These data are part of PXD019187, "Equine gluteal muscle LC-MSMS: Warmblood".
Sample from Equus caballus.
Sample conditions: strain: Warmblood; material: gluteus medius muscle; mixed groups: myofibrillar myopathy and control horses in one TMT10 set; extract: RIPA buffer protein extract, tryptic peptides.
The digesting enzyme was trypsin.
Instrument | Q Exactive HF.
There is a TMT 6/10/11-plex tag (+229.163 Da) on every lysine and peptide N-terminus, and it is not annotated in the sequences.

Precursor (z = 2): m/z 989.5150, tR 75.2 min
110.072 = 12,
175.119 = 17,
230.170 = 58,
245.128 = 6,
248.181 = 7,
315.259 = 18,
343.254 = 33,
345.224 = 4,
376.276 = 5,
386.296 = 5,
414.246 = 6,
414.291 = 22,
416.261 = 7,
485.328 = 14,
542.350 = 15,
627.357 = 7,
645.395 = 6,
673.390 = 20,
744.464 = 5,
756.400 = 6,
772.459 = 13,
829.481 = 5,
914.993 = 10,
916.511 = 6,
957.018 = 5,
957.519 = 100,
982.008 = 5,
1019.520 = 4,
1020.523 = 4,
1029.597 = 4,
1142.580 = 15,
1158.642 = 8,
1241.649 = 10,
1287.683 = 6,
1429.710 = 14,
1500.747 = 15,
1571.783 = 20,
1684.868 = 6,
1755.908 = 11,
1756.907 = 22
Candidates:
* LAAGMVGSLEEQM[+15.9949]AGLR | firm
Mass error: -3.6 ppm | Intensity explained: 82% | Cleavages seen: 14 of 16 | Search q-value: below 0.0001 | Protein match: Actinin alpha 3 (ACTN3, E7D103) | Protein's organism: Equus caballus | Measured neutral mass: 1977.015 Da | Order taken from the database: Q12-M13, G15-L16
Labelled peaks:
  175.119 y1
  345.224 y3
  416.261 y4
  343.254 b1
  414.291 b2
  485.328 b3
  542.350 b4
  673.390 b5
  772.459 b6
  829.481 b7
  916.511 b8
  1029.597 b9
  1158.642 b10
  1287.683 b11
  627.357 y6-CH4SO
  756.400 y7-CH4SO
  1142.580 y11-CH4SO
  1241.649 y12-CH4SO
  1429.710 y14-CH4SO
  1500.747 y15-CH4SO
  1571.783 y16-CH4SO
  315.259 a1
  386.296 a2
  645.395 a5
  744.464 a6
  957.519 p-CH4SO^2+
  230.170 intact tag